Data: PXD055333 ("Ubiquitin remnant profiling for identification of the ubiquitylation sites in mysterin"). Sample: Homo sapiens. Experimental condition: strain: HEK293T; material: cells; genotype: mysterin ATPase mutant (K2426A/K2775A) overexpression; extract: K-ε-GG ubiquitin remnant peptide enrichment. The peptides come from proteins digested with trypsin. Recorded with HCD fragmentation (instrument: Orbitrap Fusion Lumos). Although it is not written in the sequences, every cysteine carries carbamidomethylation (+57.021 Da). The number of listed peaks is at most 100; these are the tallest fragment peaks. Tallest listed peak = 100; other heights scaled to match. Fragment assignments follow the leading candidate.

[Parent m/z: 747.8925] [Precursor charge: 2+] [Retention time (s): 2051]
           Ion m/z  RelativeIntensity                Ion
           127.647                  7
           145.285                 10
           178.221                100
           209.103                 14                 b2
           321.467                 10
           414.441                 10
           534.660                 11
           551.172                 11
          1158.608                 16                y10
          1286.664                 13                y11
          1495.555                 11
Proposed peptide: HAQGEK(gg)TAGINVR (60%)
Neutral mass: 1493.770 Da